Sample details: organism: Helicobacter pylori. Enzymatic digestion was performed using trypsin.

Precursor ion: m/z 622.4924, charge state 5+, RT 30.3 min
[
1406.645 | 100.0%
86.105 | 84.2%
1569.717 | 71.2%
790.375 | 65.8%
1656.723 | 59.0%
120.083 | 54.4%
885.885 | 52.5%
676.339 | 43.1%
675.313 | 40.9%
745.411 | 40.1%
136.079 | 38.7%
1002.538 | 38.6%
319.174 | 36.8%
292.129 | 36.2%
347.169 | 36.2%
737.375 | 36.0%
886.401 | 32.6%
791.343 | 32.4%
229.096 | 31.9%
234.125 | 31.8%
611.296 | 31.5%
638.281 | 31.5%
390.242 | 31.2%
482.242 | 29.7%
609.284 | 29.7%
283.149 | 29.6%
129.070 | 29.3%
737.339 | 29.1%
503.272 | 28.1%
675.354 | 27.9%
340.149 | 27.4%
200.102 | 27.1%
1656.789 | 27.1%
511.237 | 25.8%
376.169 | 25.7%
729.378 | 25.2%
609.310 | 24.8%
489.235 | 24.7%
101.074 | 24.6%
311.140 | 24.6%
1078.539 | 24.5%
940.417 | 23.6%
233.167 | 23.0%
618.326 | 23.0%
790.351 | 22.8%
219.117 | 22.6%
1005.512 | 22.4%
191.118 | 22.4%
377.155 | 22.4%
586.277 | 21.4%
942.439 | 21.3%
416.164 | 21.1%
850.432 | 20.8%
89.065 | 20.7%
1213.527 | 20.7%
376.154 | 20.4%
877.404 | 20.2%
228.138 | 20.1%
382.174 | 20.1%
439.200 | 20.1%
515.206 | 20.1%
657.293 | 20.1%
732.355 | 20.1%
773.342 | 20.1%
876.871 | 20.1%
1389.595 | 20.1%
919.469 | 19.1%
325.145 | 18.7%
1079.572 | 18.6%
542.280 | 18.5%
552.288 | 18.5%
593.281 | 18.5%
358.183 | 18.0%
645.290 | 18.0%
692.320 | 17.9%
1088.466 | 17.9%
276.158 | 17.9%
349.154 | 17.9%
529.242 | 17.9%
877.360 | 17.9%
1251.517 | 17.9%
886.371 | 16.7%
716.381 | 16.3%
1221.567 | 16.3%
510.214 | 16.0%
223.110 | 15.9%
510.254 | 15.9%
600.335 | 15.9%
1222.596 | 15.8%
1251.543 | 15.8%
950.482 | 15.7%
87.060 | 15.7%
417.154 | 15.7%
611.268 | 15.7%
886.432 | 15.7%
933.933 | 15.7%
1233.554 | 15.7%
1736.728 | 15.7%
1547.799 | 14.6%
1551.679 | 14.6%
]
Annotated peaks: 390.242 y4, 618.326 y7, 675.354 y8, 790.375 y9, 1005.512 y11, 1221.567 y13, 611.296 y13^2, 675.313 y14^2, 1406.645 y15, 1569.717 y16, 1656.723 y17, 885.885 y18^2, 942.439 y19^2, 200.102 b3, 347.169 b4, 638.281 b6, 737.375 b7, 850.432 b8, 1078.539 b10, 773.342 y9-17, 1551.679 y16-18, 933.933 y19-17^2, 319.174 a4, 382.174 internal-AFY, 439.200 internal-FYQ, 120.083 imm. F
Sequence: GAAFYQVINNFINSYGQDTSKN(+0.98)GGGNATAK, probability 65%; alternatively GAAFYQVINNFINSYGQDTSKNGGGN(+0.98)ATAK, probability 15%
Precursor neutral mass: 3107.426 Da